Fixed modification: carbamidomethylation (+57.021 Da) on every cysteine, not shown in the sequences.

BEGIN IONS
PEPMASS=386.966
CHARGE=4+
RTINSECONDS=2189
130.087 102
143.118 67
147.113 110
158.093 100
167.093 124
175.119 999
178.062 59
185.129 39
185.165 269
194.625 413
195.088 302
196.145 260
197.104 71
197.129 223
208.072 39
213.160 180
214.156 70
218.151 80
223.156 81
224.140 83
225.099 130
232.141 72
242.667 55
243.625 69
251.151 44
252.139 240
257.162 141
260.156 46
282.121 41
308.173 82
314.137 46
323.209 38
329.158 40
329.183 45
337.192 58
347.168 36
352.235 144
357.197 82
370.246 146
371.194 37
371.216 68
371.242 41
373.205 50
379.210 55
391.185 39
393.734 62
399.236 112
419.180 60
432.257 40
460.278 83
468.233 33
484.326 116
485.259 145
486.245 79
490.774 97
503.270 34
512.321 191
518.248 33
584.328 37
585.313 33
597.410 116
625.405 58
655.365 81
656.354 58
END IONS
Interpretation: QIVSHGHIAVN(+0.98)GRR [0.99]
Modifications: deamidation on N11
Chemical formula: C65H109N25O19
Monoisotopic mass: 1543.8332 Da
Bonds covered: 7 of 13
Species: Fusobacterium nucleatum
Measured neutral mass: 1543.835 Da
Peak annotations:
- y3(3+), 130.09
- y1-17, 158.09
- y1, 175.12
- y3(2+), 194.63
- a2, 214.16
- b2-18, 224.14
- y4-17(2+), 243.63
- y4(2+), 252.14
- int. SHG, 282.12
- int. GHI, 308.17
- b3-18, 323.21
- int. N(+0.98)GR, 329.16
- y6(2+), 337.19
- b7-18(2+), 371.19
- y3-17, 371.22
- y10(3+), 373.21
- int. GHIA, 379.21
- y7(2+), 393.73
- int. SHGH, 419.18
- y4-18, 485.26
- y4-17, 486.25
- y9(2+), 490.77
- y4, 503.27
- y5-17, 585.31
- y6-17, 656.35

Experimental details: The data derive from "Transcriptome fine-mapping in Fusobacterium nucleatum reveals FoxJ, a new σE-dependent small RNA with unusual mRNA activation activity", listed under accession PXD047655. Derived from Fusobacterium nucleatum subsp. nucleatum ATCC 23726. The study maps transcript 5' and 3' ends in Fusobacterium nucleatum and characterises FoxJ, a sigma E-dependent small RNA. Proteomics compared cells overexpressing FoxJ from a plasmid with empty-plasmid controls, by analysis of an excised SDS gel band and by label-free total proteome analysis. Digestion protease: trypsin. MS instrument: Orbitrap Fusion | fragmentation: HCD.